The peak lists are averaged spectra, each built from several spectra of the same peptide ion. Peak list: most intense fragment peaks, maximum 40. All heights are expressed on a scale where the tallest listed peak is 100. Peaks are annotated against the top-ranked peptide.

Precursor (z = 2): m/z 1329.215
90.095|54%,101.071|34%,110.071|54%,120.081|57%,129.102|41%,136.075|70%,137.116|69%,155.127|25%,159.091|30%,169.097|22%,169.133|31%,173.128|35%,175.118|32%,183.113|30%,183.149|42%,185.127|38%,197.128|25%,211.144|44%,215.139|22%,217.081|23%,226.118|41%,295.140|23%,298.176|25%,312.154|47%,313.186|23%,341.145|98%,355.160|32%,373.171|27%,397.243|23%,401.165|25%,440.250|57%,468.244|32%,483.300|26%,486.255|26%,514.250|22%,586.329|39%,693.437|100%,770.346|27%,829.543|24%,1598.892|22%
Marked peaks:
m/z 155.127: y1 +K(+8)
m/z 483.300: y5
m/z 693.437: y7 +PI
m/z 829.543: y8 +K(+8)
m/z 1598.892: y15
m/z 486.255: b5
m/z 137.116: y1-H2O
m/z 183.113: b2-H2O
m/z 468.244: b5-H2O
m/z 173.128: a2
m/z 298.176: PIS internal
m/z 341.145: PQD internal
m/z 373.171: SLGD internal
m/z 401.165: GDLD internal
m/z 440.250: PISAA internal
m/z 101.071: Q immonium
Candidate peptides:
* LSLGDLDTLMPQDMINAK(+8)PISAAVK(+8) | highly likely
PTMs: a heavy SILAC label on K18 and a heavy SILAC label on K25 | Chemical formula: C103[13C]12H197N25[15N]4O37S2 | Calculated monoisotopic mass: 2656.4151 Da | Protein match: DNA-directed RNA polymerase subunit beta (rpoB, P0A8V2)

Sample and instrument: The sample was taken from Escherichia coli. Fragmentation method: HCD.